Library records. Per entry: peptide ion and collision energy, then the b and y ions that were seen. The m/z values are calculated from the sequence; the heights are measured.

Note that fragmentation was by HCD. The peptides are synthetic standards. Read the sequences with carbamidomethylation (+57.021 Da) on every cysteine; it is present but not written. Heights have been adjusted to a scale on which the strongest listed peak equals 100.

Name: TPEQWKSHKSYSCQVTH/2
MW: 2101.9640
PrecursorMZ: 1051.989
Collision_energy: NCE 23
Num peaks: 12
156.077 13 y1
257.124 21 y2
456.209 10 b4
770.383 15 b6
888.418 13 y14^2+
923.931 55 b15^2+
952.939 45 y15^2+
974.455 100 b16^2+
981.409 25 y8
1001.465 11 y16^2+
1122.569 28 b9
1333.595 20 y11

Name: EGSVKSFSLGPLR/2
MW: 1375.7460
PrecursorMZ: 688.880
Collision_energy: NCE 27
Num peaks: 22
175.119 8 y1
187.071 1 b2
274.103 10 b3
373.172 11 b4
385.256 6 y3
442.277 19 y4
501.267 3 b5
502.798 21 y9^2+
552.332 7 y10^2+
555.361 8 y5
588.299 8 b6
595.848 11 y11^2+
624.359 28 y12^2+
642.393 18 y6
735.367 5 b7
789.462 26 y7
822.399 2 b8
876.494 100 y8
935.483 5 b9
992.505 2 b10
1004.589 42 y9
1103.657 2 y10

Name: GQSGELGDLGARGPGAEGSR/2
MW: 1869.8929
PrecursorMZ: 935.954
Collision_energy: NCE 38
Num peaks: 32
175.119 14 y1
186.087 13 b2
262.151 2 y2
273.119 4 b3
319.172 25 y3
330.141 1 b4
448.215 2 y4
459.183 3 b5
479.247 2 y10^2+
507.757 4 y11^2+
519.252 2 y5
564.299 100 y12^2+
572.267 1 b6
576.274 2 y6
621.813 2 y13^2+
650.324 2 y14^2+
673.326 11 y7
706.866 12 y15^2+
712.350 3 b16^2+
730.348 26 y8
744.316 3 b8
771.387 2 y16^2+
799.898 2 y17^2+
843.414 3 y18^2+
857.400 1 b9
957.486 1 y10
1014.508 1 y11
1127.592 3 y12
1141.560 3 b12
1198.581 1 b13
1352.655 2 b15
1552.735 2 b17

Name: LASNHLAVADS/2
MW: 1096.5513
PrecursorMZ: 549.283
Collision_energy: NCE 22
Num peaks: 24
106.050 17 y1
185.128 21 b2
221.077 67 y2
272.160 2 b3
292.114 28 y3
354.195 3 b7^2+
386.203 1 b4
391.182 13 y4
403.730 21 b8^2+
439.248 14 b9^2+
457.222 2 y9^2+
462.219 3 y5
492.741 1 y10^2+
496.762 100 b10^2+
523.262 4 b5
575.304 1 y6
636.346 9 b6
707.383 32 b7
806.452 67 b8
826.405 1 y8
877.489 59 b9
913.437 18 y9
984.474 5 y10
992.516 20 b10

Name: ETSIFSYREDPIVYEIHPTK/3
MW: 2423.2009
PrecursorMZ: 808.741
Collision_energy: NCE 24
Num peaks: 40
147.113 4 y1
231.098 18 b2
248.160 2 y2
318.130 13 b3
345.213 33 y3
431.214 7 b4
444.235 13 y7^2+
482.272 13 y4
493.769 15 y8^2+
578.282 3 b5
595.356 14 y5
598.837 23 y10^2+
614.778 5 b10^2+
656.351 1 y11^2+
663.304 13 b11^2+
719.846 12 b12^2+
724.399 21 y6
769.380 9 b13^2+
798.923 4 y13^2+
850.912 2 b14^2+
880.454 8 y14^2+
887.462 67 y7
915.433 5 b15^2+
923.970 54 y15^2+
984.479 1 b8
986.531 50 y8
997.505 100 y16^2+
1040.505 7 b17^2+
1054.047 20 y17^2+
1097.563 53 y18^2+
1099.615 4 y9
1113.521 2 b9
1139.555 3 b19^2+
1148.086 3 y19^2+
1196.667 14 y10
1228.548 17 b10
1325.601 2 b11
1438.685 7 b12
1537.753 3 b13
1700.817 1 b14

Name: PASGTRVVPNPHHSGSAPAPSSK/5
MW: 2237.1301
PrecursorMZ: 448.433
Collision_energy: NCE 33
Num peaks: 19
147.113 24 y1
169.097 29 b2
209.618 20 y4^2+
234.145 18 y2
293.663 49 y6^2+
321.177 19 y3
335.188 7 b7^2+
384.722 20 b8^2+
418.230 100 y4
450.906 8 b13^3+
479.916 6 b14^3+
489.267 19 y5
490.270 12 b10^2+
498.924 17 b15^3+
513.254 8 y11^2+
527.934 26 b16^3+
551.613 19 b17^3+
586.320 35 y6
768.436 10 b8

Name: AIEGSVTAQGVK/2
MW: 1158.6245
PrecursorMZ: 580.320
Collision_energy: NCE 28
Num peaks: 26
147.113 7 y1
185.128 51 b2
246.181 1 y2
302.177 1 y6^2+
303.203 10 y3
314.171 9 b3
351.711 1 y7^2+
371.193 3 b4
395.227 1 y8^2+
431.261 7 y4
458.225 2 b5
488.259 5 y10^2+
502.298 18 y5
544.801 3 y11^2+
557.293 1 b6
603.346 44 y6
658.341 1 b7
702.414 18 y7
729.378 1 b8
789.446 16 y8
846.468 69 y9
857.436 1 b9
914.458 1 b10
975.511 100 y10
1013.526 1 b11
1088.595 1 y11

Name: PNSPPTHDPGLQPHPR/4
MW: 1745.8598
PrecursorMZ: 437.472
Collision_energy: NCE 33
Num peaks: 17
175.119 14 y1
212.103 23 b2
253.645 15 y4^2+
272.172 39 y2
299.135 11 b3
366.177 8 b7^2+
409.231 12 y3
423.691 8 b8^2+
451.254 25 y8^2+
483.585 8 y13^3+
500.728 10 b10^2+
506.283 100 y4
577.297 9 y10^2+
634.342 13 y5
724.873 11 y13^2+
804.448 6 y7
901.500 19 y8

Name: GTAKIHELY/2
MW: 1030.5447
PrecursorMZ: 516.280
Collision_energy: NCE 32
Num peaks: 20
159.076 14 b2
182.081 33 y1
230.114 1 b3
295.165 20 y2
304.679 35 b6^2+
358.208 3 b4
369.201 100 b7^2+
401.727 3 y6^2+
424.208 1 y3
425.743 25 b8^2+
437.245 7 y7^2+
471.293 9 b5
487.769 4 y8^2+
561.267 9 y4
608.352 27 b6
674.351 4 y5
737.394 30 b7
802.446 5 y6
850.478 4 b8
873.483 8 y7

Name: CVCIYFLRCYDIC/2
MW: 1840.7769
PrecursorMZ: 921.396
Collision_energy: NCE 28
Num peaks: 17
179.048 84 y1
260.106 68 b2
292.133 31 y2
420.137 100 b3
533.221 10 b4
696.284 6 b5
775.833 5 b11^2+
886.355 32 y6
999.439 24 y7
1112.538 16 b8
1146.507 47 y8
1309.570 91 y9
1422.654 27 y10
1435.632 9 b10
1550.659 47 b11
1582.685 53 y11
1663.743 8 b12